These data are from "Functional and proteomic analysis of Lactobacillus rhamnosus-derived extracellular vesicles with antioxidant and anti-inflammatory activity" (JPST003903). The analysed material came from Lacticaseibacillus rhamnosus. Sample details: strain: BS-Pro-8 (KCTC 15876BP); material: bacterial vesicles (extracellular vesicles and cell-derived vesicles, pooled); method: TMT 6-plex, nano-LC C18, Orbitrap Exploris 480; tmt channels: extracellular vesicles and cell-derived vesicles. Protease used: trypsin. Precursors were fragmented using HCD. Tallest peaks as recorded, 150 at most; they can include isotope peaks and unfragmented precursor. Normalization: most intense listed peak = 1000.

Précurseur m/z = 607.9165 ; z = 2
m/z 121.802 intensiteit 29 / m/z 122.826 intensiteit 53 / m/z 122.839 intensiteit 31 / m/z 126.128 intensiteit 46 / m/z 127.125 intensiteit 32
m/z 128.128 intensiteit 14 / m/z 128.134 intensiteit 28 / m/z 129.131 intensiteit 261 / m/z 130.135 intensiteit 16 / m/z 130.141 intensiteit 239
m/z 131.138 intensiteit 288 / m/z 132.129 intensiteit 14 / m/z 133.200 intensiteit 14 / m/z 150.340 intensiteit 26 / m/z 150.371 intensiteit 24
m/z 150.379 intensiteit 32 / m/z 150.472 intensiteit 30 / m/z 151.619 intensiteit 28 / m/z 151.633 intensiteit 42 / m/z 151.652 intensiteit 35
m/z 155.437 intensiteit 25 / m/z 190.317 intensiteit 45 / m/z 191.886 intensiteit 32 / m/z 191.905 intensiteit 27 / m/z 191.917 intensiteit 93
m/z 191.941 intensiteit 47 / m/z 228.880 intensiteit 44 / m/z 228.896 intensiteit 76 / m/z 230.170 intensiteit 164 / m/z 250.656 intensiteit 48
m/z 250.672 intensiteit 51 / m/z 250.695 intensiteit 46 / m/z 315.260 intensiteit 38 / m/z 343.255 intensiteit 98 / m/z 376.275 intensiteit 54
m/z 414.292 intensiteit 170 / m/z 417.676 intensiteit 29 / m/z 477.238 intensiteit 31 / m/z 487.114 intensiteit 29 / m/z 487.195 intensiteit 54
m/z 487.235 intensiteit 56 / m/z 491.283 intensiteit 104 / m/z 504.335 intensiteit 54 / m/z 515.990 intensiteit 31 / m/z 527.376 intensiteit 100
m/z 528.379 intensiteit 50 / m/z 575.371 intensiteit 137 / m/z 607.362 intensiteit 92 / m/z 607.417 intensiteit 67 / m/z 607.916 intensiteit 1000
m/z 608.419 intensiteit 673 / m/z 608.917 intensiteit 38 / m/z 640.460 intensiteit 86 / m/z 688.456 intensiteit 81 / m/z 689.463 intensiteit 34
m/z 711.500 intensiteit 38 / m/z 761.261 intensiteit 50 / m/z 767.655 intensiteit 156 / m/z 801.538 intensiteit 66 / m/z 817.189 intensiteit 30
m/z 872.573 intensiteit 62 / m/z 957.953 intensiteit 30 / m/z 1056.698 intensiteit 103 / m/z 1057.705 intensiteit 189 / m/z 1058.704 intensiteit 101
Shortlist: {"(tmt)-LAIIAGAK(tmt)": 0.95}
Modified residues: a TMT 6/10/11-plex tag on the N-terminus and a TMT 6/10/11-plex tag on K8; Theoretical neutral mass: 1213.8164 Da; Precursor error: +1.7 ppm; Share of listed intensity explained: 65%; Precursor neutral mass: 1213.818 Da; Stretches of unproven order: G6-A7
Explained peaks:
tag reporter	126.128
tag reporter	127.125
tag reporter	128.128
tag reporter	128.134
tag reporter	129.131
tag reporter	130.135
tag reporter	130.141
tag reporter	131.138
cleaved tag	230.170
a_1	315.260
b_1	343.255
y_1	376.275
b_2	414.292
y_3	504.335
b_3	527.376
b_3 13C	528.379
y_4	575.371
precursor++	607.916
precursor++ 13C	608.419
precursor++ 13C2	608.917
b_4	640.460
y_5	688.456
y_5 13C	689.463
b_5	711.500
y_6	801.538
y_7	872.573